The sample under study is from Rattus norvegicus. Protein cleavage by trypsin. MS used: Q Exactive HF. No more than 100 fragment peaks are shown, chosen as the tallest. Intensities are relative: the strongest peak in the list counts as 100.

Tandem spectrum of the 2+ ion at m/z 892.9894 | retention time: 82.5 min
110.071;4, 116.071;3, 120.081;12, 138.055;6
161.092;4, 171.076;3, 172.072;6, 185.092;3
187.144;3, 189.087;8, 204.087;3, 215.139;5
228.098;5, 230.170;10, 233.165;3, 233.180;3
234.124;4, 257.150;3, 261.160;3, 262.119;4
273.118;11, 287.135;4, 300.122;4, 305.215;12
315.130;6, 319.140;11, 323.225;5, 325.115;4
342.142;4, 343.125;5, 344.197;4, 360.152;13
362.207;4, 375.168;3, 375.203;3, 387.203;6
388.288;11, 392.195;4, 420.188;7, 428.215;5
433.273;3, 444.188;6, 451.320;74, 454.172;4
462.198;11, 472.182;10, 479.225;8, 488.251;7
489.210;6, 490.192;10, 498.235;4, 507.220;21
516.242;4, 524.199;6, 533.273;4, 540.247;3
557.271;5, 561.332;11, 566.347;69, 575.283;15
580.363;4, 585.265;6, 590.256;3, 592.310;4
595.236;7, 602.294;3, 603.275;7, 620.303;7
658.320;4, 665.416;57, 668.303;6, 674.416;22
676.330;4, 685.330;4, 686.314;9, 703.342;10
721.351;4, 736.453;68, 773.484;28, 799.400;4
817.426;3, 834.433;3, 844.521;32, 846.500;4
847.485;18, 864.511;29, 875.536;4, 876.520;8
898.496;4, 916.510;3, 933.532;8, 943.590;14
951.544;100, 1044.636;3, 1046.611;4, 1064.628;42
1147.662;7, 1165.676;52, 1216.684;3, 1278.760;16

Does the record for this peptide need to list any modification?
Yes, the following: a TMTpro tag on K14.

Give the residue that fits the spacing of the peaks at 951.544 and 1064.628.
Delta = 113.084; match: leucine or isoleucine (L/I) (residue mass 113.084).

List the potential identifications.
STGNFLTLSQAVDK[+304.2071]
Estimated confidence: 0.99

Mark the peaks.
F immonium 120.081 | a2 161.092 | b2-H2O 171.076 | int(GN) 172.072 | int(LT-CO) 187.144 | b2 189.087 | int(LT) 215.139 | b3-H2O 228.098 | int(FL-CO) 233.165 | int(NF-CO) 234.124 | int(FL) 261.160 | int(NF) 262.119 | int(TGN) 273.118 | int(SQA) 287.135 | cleaved tag 305.215 | int(GNF) 319.140 | b4-H2O 342.142 | b4-NH3 343.125 | int(FLT-H2O) 344.197 | b4 360.152 | int(FLT) 362.207 | int(NFL) 375.203 | int(TGNF) 420.188 | y1 451.320 | a5 479.225 | b5-H2O 489.210 | b5-NH3 490.192 | b5 507.220 | y2 566.347 | a6 592.310 | b6-H2O 602.294 | b6-NH3 603.275 | b6 620.303 | y3 665.416 | b7-H2O 703.342 | b7 721.351 | y4 736.453 | b8 834.433 | y5-H2O 846.500 | y5-NH3 847.485 | y5 864.511 | y6-H2O 933.532 | y6 951.544 | y7-H2O 1046.611 | y7 1064.628 | y8-H2O 1147.662 | y8 1165.676 | y9 1278.760

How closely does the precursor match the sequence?
Compared with the calculated m/z (892.9893), the error amounts to +0.1 ppm.

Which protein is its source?
Leucine--tRNA ligase, cytoplasmic (Lars1, Q5PPJ6), residues 722 to 735.

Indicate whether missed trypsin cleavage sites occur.
No, none.